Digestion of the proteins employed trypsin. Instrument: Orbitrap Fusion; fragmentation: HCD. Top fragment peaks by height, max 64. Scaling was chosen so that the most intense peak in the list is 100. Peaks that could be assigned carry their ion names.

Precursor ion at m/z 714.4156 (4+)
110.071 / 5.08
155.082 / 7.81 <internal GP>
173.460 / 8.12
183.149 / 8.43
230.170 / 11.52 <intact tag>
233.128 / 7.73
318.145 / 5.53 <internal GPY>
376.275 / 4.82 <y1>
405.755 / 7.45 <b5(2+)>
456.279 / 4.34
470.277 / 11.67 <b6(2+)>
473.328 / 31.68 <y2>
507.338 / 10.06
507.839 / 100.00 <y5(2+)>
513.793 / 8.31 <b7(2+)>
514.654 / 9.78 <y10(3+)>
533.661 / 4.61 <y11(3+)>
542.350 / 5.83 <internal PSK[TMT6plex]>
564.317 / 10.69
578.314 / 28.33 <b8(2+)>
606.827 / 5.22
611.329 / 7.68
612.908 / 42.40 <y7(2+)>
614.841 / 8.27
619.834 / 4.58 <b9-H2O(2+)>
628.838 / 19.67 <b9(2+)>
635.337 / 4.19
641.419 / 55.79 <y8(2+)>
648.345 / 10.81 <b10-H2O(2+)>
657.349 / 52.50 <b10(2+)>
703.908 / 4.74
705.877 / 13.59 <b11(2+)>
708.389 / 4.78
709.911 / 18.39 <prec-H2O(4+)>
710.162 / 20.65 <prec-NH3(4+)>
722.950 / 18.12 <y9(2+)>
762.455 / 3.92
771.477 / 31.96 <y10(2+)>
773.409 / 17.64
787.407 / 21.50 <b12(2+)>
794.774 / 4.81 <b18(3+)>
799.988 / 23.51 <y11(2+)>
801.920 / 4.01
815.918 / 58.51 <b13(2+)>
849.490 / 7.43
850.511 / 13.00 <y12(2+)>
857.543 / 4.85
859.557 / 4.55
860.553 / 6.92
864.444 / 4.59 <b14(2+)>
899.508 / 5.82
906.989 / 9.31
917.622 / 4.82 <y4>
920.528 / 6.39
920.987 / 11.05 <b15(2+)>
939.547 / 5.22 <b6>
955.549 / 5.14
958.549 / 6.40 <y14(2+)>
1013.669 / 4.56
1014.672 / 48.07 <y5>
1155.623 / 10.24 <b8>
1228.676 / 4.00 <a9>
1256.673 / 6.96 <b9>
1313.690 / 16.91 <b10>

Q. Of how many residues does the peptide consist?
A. 20 amino acid residues.

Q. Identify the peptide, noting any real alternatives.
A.
1. [TMT6plex]-RVPVEESETGPYGPIPSK[TMT6plex]PK[TMT6plex] - 0.99

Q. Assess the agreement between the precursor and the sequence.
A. The theoretical m/z is 714.4125, which gives an error of +4.3 ppm.

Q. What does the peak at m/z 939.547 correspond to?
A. m/z 939.547 is identified as b6, representing the first 6 residues (RVPVEE), charge 1+.

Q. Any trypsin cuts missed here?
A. No cut occurred after R1, so the count is 1.